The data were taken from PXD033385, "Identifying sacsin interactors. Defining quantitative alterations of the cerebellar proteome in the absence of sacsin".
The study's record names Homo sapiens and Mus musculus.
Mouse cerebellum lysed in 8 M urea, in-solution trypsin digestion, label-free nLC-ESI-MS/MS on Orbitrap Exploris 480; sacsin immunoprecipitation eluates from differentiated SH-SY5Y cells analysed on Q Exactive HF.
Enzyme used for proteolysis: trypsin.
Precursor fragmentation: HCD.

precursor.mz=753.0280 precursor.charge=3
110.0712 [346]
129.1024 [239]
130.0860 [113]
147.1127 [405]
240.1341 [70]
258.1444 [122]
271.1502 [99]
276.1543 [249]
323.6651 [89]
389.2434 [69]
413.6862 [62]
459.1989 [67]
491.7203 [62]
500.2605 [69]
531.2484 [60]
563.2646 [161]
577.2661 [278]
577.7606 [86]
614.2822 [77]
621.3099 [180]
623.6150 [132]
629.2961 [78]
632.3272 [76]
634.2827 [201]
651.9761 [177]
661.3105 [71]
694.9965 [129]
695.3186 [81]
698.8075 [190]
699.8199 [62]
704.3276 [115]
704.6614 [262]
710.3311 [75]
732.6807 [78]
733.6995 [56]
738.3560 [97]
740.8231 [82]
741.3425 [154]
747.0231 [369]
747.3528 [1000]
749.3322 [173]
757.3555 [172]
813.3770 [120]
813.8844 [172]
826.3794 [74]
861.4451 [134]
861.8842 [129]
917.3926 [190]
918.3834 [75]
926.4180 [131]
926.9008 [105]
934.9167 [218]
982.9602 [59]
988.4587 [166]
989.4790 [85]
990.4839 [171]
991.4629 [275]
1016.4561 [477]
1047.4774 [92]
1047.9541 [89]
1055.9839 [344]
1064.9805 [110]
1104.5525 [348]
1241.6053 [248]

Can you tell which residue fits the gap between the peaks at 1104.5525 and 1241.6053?
The separation is 137.0528, consistent with histidine (H) at residue mass 137.0589.

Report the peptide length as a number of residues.
It contains 18 residues.

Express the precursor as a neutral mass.
Take the m/z, subtract 1.00728, multiply what remains by 3, and you get 2256.062 Da.

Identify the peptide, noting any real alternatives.
#1 NRTQEQC[Carbamidomethyl]VHNETKNELEK [0.99]

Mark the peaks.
{"imm(H)": 110.0712, "y(1)-H2O": 129.1024, "y(1)-NH3": 130.0860, "y(1)": 147.1127, "y(2)-H2O": 258.1444, "b(2)": 271.1502, "y(2)": 276.1543, "y(3)": 389.2434, "b(7)²⁺": 459.1989, "b(4)": 500.2605, "b(9)²⁺": 577.2661, "y(10)²⁺": 621.3099, "b(5)": 629.2961, "y(5)": 632.3272, "b(10)²⁺": 634.2827, "b(11)²⁺": 698.8075, "b(12)-NH3²⁺": 740.8231, "precursor-H2O³⁺": 747.0231, "precursor-NH3³⁺": 747.3528, "b(12)²⁺": 749.3322, "b(6)": 757.3555, "b(13)²⁺": 813.3770, "b(13)²⁺ M+1": 813.8844, "b(14)-NH3²⁺": 861.8842, "b(7)": 917.3926, "b(15)-NH3²⁺": 926.4180, "b(15)²⁺": 934.9167, "b(16)-NH3²⁺": 982.9602, "a(8)": 988.4587, "b(16)²⁺": 991.4629, "b(8)": 1016.4561, "b(17)-NH3²⁺": 1047.4774, "b(17)²⁺": 1055.9839, "y(9)": 1104.5525, "y(10)": 1241.6053}

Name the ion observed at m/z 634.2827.
m/z 634.2827 corresponds to b(10)²⁺, i.e. the first 10 residues (NRTQEQCVHN), charge 2+.

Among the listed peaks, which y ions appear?
y1, y2, y3, y5, y9 and y10.

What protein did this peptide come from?
Dynamin-like GTPase OPA1, mitochondrial (OPA1, O60313, Homo sapiens), residues 780 to 797 (not unique: other genes encoding it, 2).

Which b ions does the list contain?
b2, b4, b5, b6, b7, b8, b9, b10, b11, b12, b13, b15, b16 and b17.